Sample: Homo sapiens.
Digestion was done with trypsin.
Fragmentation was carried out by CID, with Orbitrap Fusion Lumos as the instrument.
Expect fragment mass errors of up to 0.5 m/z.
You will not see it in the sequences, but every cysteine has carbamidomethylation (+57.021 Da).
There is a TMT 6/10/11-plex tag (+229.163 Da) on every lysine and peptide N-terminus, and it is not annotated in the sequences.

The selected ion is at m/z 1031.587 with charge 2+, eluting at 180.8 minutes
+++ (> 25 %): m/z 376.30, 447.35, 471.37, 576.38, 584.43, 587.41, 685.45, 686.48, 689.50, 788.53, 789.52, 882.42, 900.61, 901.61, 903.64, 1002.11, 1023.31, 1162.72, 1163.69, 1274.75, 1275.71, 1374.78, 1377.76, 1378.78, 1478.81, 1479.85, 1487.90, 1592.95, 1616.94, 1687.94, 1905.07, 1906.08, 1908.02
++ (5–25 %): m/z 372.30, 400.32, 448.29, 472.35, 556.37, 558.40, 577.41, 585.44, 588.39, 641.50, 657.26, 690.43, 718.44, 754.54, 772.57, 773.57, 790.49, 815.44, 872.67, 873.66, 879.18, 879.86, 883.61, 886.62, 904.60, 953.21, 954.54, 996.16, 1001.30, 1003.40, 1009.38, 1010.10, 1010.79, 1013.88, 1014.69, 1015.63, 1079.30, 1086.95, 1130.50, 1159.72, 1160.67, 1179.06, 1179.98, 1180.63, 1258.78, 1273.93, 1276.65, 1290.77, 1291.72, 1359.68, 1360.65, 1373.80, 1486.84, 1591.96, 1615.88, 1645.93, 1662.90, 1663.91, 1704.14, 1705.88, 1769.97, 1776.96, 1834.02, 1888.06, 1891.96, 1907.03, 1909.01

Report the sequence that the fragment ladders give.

The precursor m/z of 1031.587 at charge 2+ translates to a neutral mass of 2061.159 Da.

y ladder from the C-terminus, baseline water + proton = 19.018:
y1 376.30: +357.28 = K(+229.16)
y2 447.35: +71.05 = A
y3 576.38: +129.03 = E
y4 689.50: +113.12 = L/I
y5 788.53: +99.03 = V
y6 903.64: +115.11 = D
y8 1162.72: +259.08 = a gap that could be C(+57.02) + V, or M + Q
y9 1290.77: +128.05 = Q
y10 1377.76: +86.99 = S
y11 1478.81: +101.05 = T
y12 1591.96: +113.15 = L/I
y13 1662.90: +70.94 = A
How far from the last y ion to MH+? 399.27 = a gap that could be A + V, or G + L/I, after taking off the terminal +229.16

For the b series, read from the N-terminus and start from a proton (1.007):
b2 400.32: +399.31 = a gap that could be A + V, or G + L/I, after taking off the terminal +229.16
b3 471.37: +71.05 = A
b4 584.43: +113.06 = L/I
b5 685.45: +101.02 = T
b6 772.57: +87.12 = S
b7 900.61: +128.04 = Q
b9 1159.72: +259.11 = a gap that could be C(+57.02) + V, or M + Q
b10 1274.75: +115.03 = D
b11 1373.80: +99.05 = V
b12 1486.84: +113.04 = L/I
b13 1615.88: +129.04 = E
From the final b ion to the full peptide (MH+, water subtracted): 428.28 = a gap that could be A + K(+229.16)

What the steps support is [gap 399.31]ALTSQ[gap 259.11]DVLEAK; they leave the rest open. Leu and Ile weigh the same, so both are written L.

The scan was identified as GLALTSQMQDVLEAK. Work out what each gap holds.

Gap 399.31 -> (+229.16)-GL (399.268)
Gap 259.11 -> MQ (259.099)
Total: 2061.155 Da calculated, 2061.159 Da from the precursor.

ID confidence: confident
Labelled peaks: 788.53 -> y5, 1274.75 -> b10, 447.35 -> y2, 584.43 -> b4, 471.37 -> b3, 685.45 -> b5, 900.61 -> b7, 689.50 -> y4, 1377.76 -> y10, 576.38 -> y3, 1478.81 -> y11, 376.30 -> y1, 1162.72 -> y8, 903.64 -> y6, 1373.80 -> b11, 585.44 -> b4 M+1, 1615.88 -> b13, 400.32 -> b2, 904.60 -> y6 M+1, 1486.84 -> b12, 577.41 -> y3 M+1, 772.57 -> b6, 1591.96 -> y12, 1159.72 -> b9, 372.30 -> a2, 448.29 -> y2 M+1, 1290.77 -> y9, 556.37 -> a4, 773.57 -> b6 M+1, 558.40 -> y3-H2O, 1359.68 -> y10-H2O, 872.67 -> a7, 754.54 -> b6-H2O, 1662.90 -> y13, 1645.93 -> y13-NH3, 886.62 -> y6-NH3